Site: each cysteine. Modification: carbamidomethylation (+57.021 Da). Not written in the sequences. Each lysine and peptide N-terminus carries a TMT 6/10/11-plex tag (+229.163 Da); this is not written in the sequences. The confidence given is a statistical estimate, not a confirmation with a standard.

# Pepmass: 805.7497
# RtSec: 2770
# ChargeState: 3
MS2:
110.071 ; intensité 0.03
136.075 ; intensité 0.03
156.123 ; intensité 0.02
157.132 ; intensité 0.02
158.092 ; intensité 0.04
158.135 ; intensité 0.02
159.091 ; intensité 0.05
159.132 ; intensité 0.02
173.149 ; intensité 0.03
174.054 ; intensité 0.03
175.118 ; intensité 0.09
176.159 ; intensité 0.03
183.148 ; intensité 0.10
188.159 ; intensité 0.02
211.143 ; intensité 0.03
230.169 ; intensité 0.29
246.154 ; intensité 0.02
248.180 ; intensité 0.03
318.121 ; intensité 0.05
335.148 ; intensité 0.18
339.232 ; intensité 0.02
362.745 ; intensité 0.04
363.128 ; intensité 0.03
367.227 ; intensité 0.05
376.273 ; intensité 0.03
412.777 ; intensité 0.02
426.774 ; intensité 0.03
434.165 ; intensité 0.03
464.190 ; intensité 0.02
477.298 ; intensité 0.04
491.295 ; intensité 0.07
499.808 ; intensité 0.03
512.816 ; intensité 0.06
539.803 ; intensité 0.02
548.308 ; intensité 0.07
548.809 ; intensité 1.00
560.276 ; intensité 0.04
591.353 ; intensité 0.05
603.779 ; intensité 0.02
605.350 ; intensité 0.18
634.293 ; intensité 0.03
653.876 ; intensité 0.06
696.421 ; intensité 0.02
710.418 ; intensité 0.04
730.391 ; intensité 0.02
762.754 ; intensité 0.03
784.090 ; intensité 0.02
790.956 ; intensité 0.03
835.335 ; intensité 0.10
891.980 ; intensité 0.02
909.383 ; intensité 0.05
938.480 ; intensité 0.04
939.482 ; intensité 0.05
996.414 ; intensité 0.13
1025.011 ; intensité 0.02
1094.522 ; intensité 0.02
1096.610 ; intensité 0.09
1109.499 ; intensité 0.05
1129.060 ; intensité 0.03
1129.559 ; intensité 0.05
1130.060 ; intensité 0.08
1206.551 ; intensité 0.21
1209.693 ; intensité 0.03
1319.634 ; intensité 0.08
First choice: HKQEDIPISGW(+31.99)AVECR
How sure: fairly confident
PTMs: dioxidation on W11 | Monoisotopic mass: 2414.2418 Da | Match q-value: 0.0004 | Protein: Propionyl-CoA carboxylase alpha chain, mitochondrial (Pcca, Q91ZA3) | Protein positions: 380-395 | Protein's organism: Mus musculus | Precursor neutral mass: 2414.227 Da | Order not fixed by the main ion series: G10-W11, A12-V13
Explained peaks: y1 +R 175.12, y2 +C 335.15, y3 +E 464.19, y5 +AV 634.29, y7 +GW(+31.99) 909.38, y8 +S 996.41, y9 +I 1109.50, y10 +P 1206.55, y10++ 603.78, y11 +I 1319.63, y15++ 1025.01, b1 +H 367.23, b2++ +K 362.75, b3++ +Q 426.77, b4++ +E 491.30, b5 +D 1096.61, b5++ 548.81, b6 +I 1209.69, b6++ 605.35, b7++ +P 653.88, b8++ +I 710.42, y1-NH3 158.09, y2-NH3 318.12, y6-NH3 835.34, b5-H2O++ 539.80, a1 339.23, int. IP-CO 183.15, int. IP 211.14, int. SGW(+31.99) 363.13, int. SGW(+31.99)A 434.17, int. KQED 730.39, immonium H 110.07, immonium W 159.09, tag ion 230.17

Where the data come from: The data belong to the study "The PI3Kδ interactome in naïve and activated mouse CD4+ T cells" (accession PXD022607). This one is from Mus musculus. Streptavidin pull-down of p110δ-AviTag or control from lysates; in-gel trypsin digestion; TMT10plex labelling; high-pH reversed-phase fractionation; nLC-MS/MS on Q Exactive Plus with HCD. The sample: material: CD4+ T cell blasts; extract: streptavidin affinity purification; mixed: p110δ-AviTag vs control pull-down, unstimulated vs TCR-stimulated. Digest: trypsin. Instrument: Q Exactive Plus (fragmentation by HCD).